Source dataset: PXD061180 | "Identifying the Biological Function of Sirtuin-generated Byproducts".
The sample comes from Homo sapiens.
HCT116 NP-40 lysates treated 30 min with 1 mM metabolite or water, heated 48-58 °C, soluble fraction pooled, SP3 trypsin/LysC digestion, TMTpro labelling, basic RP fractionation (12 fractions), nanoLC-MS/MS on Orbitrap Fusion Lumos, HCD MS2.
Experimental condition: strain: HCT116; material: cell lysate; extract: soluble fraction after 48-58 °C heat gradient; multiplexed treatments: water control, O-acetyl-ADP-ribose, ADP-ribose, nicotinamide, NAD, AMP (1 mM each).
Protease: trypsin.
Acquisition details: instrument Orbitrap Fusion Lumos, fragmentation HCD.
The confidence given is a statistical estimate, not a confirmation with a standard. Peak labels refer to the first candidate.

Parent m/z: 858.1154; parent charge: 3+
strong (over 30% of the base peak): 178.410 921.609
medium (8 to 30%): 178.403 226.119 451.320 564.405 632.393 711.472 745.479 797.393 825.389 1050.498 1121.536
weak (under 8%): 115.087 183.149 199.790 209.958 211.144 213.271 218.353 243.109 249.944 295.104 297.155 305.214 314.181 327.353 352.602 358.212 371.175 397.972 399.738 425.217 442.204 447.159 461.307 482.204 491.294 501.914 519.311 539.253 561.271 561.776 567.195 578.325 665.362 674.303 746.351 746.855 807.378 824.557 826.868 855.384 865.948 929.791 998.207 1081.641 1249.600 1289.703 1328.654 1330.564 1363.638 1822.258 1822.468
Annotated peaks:
y(5)+ 921.61
y(1)+ 451.32
b(4)+ 825.39
y(2)+ 564.41
y(3)+ 711.47
b(7)+ 1121.54
b(6)+ 1050.50
a(4)+ 797.39
whole tag 305.21
y(4)+ 824.56
b(1)+ 491.29
b(3)+ 665.36
y(6)+ 1081.64
b(8)+ 1249.60
internal PQA 297.16
b(2)+ 578.33
internal PLF 358.21
y(5)++ 461.31
b(4)-H2O+ 807.38
internal PQAQ 425.22
b(9)+ 1363.64
internal QAQN 442.20
internal C[+57.0215]PL 371.18
Rank 1: [+304.2071]-WSSC[+57.0215]PQAQNQC[+57.0215]PLFLK[+304.2071]
How sure: secure
PTMs: a TMTpro tag on the N-terminus, carbamidomethylation on C4, carbamidomethylation on C11 and a TMTpro tag on K16 | Theoretical neutral mass: 2571.3223 Da | Precursor mass error: +0.8 ppm | Matched intensity: 45% | Cleavages seen: 14 of 15 | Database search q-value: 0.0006 | Source protein: Mediator of RNA polymerase II transcription subunit 13-like (MED13L, Q71F56) | Residues: 2114-2129 | Taxon: Homo sapiens | Neutral mass: 2571.324 Da